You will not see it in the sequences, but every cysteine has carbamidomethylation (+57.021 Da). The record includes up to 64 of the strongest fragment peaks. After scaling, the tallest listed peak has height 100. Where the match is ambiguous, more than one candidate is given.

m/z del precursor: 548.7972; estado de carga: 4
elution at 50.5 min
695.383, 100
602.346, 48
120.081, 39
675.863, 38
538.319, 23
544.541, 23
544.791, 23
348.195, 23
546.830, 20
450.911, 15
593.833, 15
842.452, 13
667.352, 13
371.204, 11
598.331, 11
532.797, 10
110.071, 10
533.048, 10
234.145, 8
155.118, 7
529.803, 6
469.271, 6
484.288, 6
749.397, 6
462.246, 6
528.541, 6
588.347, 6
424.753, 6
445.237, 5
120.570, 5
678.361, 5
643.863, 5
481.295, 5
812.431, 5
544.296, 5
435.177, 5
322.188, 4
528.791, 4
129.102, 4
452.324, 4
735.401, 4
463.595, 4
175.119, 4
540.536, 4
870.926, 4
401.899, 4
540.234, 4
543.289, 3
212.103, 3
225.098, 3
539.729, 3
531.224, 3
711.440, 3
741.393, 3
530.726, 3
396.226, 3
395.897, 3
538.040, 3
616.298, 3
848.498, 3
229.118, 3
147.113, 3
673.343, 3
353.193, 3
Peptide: [Delta:H(2)C(2)]-KLALTASHINQM[Oxidation]FPNIHSK
Assignment confidence: 85%
Runners-up: none of these, 15%
Monoisotopic mass: 2191.1572 Da; Mass error: +1.1 ppm; Share of listed intensity explained: 81%; Source protein: Condensin complex subunit dpy-26 (dpy-26, G5EGE9); Residues: 958-976; Organism: Caenorhabditis elegans; Order not shown by the fragments: L2-L4, T5-S7
Fragment assignments: 110.071 imm H, 120.081 imm F, 129.102 y1-H2O, 147.113 y1, 155.118 b1, 212.103 internal-PN, 225.098 internal-SH, 234.145 y2, 348.195 y6^2, 353.193 y3-H2O, 371.204 y3, 401.899 b11^3, 424.753 b8^2, 450.911 b12^3, 452.324 b4, 462.246 internal-PNIH, 481.295 b9^2, 484.288 y4, 529.803 b10-NH3^2, 532.797 prec-CH4SO^4, 533.048 prec-CH4SO^4 M+1, 538.319 b10^2, 544.296 prec-H2O^4, 544.541 prec-NH3^4, 544.791 prec-NH3^4 M+1, 593.833 b11-NH3^2, 598.331 y5, 602.346 b11^2, 616.298 y10^2, 667.352 b12-NH3^2, 675.863 b12^2, 678.361 y6-NH3, 695.383 y6, 711.440 b7, 749.397 b13^2, 842.452 y7, 848.498 b8, 870.926 y15^2

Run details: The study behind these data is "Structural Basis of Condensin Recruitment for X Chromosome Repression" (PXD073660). The sample was prepared from Caenorhabditis elegans. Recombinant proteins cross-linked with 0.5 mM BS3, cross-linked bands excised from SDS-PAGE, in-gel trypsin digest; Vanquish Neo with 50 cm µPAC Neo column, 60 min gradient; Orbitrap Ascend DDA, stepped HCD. Sample details: treatment: BS3 cross-linking; dose: 0.5 mM BS3; extract: in-gel trypsin digest of cross-linked bands. The protease here was trypsin. Data acquired on Orbitrap Ascend.